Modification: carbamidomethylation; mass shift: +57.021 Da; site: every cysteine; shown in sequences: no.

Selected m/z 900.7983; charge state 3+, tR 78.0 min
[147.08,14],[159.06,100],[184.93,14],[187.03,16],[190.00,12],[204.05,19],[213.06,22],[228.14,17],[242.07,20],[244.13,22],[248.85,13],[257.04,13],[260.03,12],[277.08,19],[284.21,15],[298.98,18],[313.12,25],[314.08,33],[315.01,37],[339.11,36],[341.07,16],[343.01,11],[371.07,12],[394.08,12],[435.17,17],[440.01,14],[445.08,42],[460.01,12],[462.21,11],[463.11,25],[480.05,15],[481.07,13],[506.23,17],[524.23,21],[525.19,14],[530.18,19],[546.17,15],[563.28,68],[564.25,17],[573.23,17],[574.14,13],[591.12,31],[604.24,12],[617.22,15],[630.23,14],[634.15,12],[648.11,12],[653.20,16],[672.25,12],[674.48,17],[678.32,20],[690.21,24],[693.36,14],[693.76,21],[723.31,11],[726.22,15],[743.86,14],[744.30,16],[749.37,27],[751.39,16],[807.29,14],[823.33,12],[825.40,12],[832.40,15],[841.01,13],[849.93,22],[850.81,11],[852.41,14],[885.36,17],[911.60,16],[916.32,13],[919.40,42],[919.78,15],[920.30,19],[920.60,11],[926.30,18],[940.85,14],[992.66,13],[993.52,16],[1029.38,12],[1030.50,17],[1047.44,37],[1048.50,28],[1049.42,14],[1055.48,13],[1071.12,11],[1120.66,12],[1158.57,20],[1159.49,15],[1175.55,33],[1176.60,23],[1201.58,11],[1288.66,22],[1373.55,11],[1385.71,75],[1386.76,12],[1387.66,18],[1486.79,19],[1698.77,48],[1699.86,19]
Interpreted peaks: y1 147.08; y2 244.13; y4 563.28; y5 678.32; y6 749.37; y8 919.40; y9 1047.44; y9^2+ 524.23; y10 1175.55; y11 1288.66; y12 1385.71; y12^2+ 693.36; y13 1486.79; y13^2+ 744.30; y15 1698.77; y15^2+ 849.93; y16^2+ 885.36; y19^2+ 1055.48; b2 277.08; b3 463.11; b4 591.12; b5 690.21; y9-NH3 1030.50; y10-NH3 1158.57; b3-H2O 445.08; b5-H2O 672.25; a3 435.17; imm(W) 159.06; y4 isotope 564.25; y9 isotope 1048.50; y10-NH3 isotope 1159.49; y10 isotope 1176.60; y12 isotope 1386.76; y15 isotope 1699.86
Peptide candidates:
#1 EFWQVLQAPDTPLQQGIADYRPK (prob. 0.99)
Elemental formula: C124H186N32O36; Calculated monoisotopic mass: 2699.3708 Da; Precursor error: +0.9 ppm; Bonds covered: 17 of 22; Neutral mass: 2699.373 Da; Order not fixed by the main ion series: E1-F2, L6-Q7, P9-D10, G16-I17, Y20-R21

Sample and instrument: Proteins were cut into peptides with trypsin. Ions fragmented via HCD. MS2 resolution: low (0.5 m/z tolerance).